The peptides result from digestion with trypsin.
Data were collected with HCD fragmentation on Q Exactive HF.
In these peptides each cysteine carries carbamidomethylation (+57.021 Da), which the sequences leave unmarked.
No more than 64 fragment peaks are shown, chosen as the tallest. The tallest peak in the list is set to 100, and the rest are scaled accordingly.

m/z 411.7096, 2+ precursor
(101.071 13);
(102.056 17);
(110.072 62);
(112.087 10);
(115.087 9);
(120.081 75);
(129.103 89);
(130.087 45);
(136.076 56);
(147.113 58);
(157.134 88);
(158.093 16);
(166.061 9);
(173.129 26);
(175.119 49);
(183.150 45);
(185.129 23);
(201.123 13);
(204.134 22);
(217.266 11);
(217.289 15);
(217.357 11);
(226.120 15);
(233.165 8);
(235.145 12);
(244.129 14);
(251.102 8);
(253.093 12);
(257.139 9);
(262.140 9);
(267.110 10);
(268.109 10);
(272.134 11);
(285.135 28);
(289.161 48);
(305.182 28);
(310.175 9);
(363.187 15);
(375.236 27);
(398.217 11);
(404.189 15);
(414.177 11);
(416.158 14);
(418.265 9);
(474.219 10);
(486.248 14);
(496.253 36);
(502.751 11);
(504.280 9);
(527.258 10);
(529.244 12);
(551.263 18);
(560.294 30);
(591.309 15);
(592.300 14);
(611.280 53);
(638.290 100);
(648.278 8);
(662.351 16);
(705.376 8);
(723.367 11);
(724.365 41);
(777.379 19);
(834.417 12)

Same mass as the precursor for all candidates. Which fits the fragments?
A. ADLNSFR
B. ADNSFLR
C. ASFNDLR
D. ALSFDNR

Option D.

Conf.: 98%
Ions assigned: 112.087: imm R-NH3, 120.081: imm F, 157.134: a2, 158.093: y1-NH3, 175.119: y1, 185.129: b2, 272.134: y2-NH3, 289.161: y2, 404.189: y3, 551.263: y4, 638.290: y5
Likely interfering peptide: IFHELTQTDK (3+), giving 147.113: y1, 262.140: y2, 363.187: y3, 398.217: b3, 705.376: y6, 834.417: y7